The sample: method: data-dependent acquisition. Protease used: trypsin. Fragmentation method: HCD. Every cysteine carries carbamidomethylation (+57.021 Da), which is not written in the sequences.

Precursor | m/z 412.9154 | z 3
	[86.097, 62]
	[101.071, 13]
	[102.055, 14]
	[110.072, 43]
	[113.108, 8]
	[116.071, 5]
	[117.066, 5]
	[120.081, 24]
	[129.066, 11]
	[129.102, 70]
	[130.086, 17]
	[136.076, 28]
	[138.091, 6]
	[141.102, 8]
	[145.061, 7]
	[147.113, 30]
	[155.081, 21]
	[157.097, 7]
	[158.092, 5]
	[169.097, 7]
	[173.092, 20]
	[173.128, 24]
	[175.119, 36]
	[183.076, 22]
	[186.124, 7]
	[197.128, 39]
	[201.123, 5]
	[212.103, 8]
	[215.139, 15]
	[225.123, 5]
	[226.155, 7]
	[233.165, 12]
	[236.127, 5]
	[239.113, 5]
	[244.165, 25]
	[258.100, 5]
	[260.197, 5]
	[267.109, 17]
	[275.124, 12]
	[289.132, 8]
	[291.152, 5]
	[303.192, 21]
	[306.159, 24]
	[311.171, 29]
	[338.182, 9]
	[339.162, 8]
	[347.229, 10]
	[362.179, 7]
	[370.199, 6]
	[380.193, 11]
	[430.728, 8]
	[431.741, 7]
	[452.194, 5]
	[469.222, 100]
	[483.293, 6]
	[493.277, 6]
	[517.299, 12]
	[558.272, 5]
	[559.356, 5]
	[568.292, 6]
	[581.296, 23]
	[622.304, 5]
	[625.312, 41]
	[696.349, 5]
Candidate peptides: unknown